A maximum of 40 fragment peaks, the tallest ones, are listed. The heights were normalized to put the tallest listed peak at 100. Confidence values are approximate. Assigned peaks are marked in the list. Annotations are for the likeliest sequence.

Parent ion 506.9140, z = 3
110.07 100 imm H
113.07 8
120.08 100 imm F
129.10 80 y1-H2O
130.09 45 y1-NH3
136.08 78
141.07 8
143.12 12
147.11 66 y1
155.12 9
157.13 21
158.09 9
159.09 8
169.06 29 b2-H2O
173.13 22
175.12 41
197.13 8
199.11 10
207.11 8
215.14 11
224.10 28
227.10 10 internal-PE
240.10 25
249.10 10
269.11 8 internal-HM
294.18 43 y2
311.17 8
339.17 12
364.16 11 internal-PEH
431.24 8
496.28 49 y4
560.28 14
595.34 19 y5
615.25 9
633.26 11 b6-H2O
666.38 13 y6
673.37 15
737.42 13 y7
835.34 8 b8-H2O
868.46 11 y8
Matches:
1. EGTPEHMAAVTTFK - 0.99
Mods: none | Precursor error: +1.1 ppm | Bond coverage: 7 of 13 | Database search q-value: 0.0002 | Protein match: Hemerythrin-like domain-containing protein (SMACR_01557, A0A8S8ZWT3) | Location: 207-220 | Protein's organism: Sordaria macrospora | Neutral mass: 1517.720 Da | Order taken from the database: E1-H6

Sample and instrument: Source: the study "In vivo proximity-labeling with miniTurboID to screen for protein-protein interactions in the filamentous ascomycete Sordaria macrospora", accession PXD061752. Material from Sordaria macrospora was analysed. Recorded for this sample: material: mycelium, biotin affinity-enriched proteins; medium: Biomalt maize medium. The enzyme used for digestion was trypsin. These spectra were measured on Q Exactive HF. Note that fragments of known charge are reported as if singly charged.